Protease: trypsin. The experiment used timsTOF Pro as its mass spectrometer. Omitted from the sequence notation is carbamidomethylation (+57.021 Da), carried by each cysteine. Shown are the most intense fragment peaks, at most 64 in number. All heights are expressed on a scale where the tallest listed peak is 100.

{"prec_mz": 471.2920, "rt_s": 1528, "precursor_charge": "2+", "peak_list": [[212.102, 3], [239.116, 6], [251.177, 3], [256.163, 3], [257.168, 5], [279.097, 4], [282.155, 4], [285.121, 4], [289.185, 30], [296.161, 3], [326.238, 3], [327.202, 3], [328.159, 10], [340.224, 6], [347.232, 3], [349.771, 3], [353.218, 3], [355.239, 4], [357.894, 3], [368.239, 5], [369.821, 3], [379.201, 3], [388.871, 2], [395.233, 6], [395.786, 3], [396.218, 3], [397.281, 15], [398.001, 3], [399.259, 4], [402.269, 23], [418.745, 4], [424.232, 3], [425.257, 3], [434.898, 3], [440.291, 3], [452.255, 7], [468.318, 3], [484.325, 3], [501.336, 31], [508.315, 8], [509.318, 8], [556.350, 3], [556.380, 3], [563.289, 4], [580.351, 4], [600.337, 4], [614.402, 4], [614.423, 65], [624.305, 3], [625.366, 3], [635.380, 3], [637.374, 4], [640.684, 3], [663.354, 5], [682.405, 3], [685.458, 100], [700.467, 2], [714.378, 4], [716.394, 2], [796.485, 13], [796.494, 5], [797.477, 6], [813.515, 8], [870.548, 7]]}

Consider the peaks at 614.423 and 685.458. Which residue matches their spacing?
The separation is 71.035, consistent with alanine (A) at residue mass 71.037.

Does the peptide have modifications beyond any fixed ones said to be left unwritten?
No, there is none to report.

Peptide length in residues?
A total of 10 residues.

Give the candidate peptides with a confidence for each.
AGQALVLAAK, very high, 99%

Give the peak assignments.
239.12: b3-H2O
256.16: int LAA
289.19: y3
328.16: b4
397.28: int ALVL
402.27: y4
501.34: y5
614.42: y6
635.38: b7-H2O
685.46: y7
796.49: y8-NH3
813.52: y8
870.55: y9